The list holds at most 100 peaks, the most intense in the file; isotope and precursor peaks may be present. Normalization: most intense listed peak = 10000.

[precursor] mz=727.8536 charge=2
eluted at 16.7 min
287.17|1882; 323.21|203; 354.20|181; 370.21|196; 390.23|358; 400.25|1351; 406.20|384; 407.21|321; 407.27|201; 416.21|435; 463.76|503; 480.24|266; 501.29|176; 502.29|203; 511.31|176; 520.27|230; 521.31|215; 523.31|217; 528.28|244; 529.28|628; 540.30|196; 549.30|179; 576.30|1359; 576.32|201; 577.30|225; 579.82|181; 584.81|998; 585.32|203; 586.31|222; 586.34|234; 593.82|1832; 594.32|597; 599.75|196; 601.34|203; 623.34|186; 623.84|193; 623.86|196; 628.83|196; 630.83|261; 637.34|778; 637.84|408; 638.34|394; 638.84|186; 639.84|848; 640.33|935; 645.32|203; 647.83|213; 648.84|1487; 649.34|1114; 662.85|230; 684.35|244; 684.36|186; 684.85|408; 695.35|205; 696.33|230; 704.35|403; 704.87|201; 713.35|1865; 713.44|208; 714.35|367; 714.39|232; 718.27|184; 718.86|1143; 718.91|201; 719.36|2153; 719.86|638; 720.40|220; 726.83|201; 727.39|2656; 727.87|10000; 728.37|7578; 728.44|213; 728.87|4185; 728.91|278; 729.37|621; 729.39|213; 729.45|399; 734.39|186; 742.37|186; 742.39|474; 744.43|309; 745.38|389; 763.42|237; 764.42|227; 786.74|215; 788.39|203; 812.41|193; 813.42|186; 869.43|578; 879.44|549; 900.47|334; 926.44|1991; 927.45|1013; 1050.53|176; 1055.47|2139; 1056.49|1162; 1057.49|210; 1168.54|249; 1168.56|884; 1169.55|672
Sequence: SAQIEGGVHGLHSY [secure]
PTMs: none
Calculated monoisotopic mass: 1453.6950 Da
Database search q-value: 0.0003
Observed mass: 1453.693 Da
Matched peaks: 406.20 y3 | 576.30 y5 | 713.35 y6 | 812.41 y7 | 869.43 y8 | 926.44 y9 | 463.76 y9²⁺ | 1055.47 y10 | 528.28 y10²⁺ | 1168.56 y11 | 584.81 y11²⁺ | 648.84 y12²⁺ | 684.35 y13²⁺ | 287.17 b3 | 400.25 b4 | 529.28 b5 | 586.34 b6 | 742.39 b8 | 879.44 b9 | 593.82 b12²⁺ | 637.34 b13²⁺ | 695.35 y6-H2O | 511.31 b5-H2O | 718.86 p-H2O²⁺ | 927.45 y9 M+1 | 1056.49 y10 M+1

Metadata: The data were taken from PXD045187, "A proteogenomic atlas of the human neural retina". The origin of the sample is Homo sapiens. Experimental condition: material: neural retina; clinical group: healthy (no visual impairment). The proteins underwent chymotrypsin digestion. The spectra were recorded on timsTOF Pro 2. Fragment m/z values are accurate only to about 0.5.